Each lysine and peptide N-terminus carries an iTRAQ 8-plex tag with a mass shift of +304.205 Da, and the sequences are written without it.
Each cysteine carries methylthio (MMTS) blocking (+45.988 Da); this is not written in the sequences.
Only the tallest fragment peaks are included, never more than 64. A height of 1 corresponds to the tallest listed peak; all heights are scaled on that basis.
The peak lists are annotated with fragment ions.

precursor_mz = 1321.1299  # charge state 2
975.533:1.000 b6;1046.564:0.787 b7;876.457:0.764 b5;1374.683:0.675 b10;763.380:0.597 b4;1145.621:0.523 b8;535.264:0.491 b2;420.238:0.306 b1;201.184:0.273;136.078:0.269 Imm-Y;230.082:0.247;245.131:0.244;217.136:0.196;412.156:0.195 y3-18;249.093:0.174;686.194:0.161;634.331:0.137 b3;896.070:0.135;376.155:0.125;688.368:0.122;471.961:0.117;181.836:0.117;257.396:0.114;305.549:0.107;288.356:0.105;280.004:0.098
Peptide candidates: {"DDVELVAVNDPFITTDYM(ox)TY": "90%"}
PTMs: oxidation on M18
Molecular formula: C111[13C]7H177N24[15N]O41S
Theoretical neutral mass: 2640.2460 Da
Bond coverage: 9 of 19
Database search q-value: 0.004
Observed mass: 2640.245 Da
Peptide ends: one end was not made by the enzyme

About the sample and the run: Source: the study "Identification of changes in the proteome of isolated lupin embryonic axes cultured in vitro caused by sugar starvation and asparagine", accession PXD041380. The study's record names Lupinus albus and Lupinus mutabilis. Sample details: material: embryonic axes; time: 96 h in vitro culture; medium: Heller medium. Proteolysis was carried out with trypsin. Instrument = Q Exactive.